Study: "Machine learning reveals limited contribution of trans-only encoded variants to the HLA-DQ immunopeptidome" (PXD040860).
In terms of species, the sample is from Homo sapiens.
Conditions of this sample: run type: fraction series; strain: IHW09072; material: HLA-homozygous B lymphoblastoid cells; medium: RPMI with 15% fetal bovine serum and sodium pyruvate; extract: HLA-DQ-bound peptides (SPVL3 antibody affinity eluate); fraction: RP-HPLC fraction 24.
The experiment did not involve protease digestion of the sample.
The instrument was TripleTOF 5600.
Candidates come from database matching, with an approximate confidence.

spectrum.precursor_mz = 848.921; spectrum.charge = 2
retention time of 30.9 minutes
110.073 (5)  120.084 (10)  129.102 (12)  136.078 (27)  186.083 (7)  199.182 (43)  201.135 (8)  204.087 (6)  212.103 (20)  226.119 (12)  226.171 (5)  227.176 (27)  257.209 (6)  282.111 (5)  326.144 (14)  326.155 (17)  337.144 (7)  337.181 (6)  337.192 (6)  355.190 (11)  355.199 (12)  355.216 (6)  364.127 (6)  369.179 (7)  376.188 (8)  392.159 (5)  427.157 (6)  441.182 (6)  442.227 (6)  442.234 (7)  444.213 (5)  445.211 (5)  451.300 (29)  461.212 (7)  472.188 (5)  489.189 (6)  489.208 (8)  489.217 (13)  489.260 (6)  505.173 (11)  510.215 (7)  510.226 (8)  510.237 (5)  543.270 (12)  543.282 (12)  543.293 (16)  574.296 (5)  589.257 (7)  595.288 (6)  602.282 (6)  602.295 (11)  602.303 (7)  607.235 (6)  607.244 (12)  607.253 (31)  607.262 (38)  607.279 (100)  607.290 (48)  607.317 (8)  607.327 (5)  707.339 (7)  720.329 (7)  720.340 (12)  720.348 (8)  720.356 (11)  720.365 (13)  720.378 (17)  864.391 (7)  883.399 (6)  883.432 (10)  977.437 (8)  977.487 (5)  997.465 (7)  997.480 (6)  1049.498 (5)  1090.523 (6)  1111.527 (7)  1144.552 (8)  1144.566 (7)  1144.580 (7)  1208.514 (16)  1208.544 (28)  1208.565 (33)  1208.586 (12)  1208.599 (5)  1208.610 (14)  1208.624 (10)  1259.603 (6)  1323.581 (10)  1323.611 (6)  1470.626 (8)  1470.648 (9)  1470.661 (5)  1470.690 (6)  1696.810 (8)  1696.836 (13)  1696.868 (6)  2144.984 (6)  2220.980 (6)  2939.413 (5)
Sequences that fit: {"LIFDPNNYLPKESM[Oxidation]": "very high"}
Molecular formula: C77H117N17O24S
Theoretical neutral mass: 1695.8178 Da
Explained intensity: 38%
Bond coverage: 9 of 13
Measured neutral mass: 1695.827 Da
Assigned peaks: 136.078 [Imm-Y], 199.182 [a2], 227.176 [b2], 326.144 [internal-PNN], 337.192 [internal-PKE-18], 355.199 [internal-PKE], 364.127 [y3-18], 376.188 [internal-IFD], 392.159 [internal-NNY], 442.227 [y7^2], 442.234 [internal-PKES], 489.208 [internal-PNNY], 489.260 [b4], 510.226 [y4], 543.282 [y5-64], 589.257 [y5-18], 602.295 [internal-PNNYL], 607.279 [y5], 720.356 [y6], 883.432 [y7], 977.487 [b8], 997.465 [y8], 1090.523 [b9], 1111.527 [y9], 1144.566 [y10-64], 1208.565 [y10], 1259.603 [y11-64], 1323.581 [y11], 1470.661 [y12], 1696.836 [parent]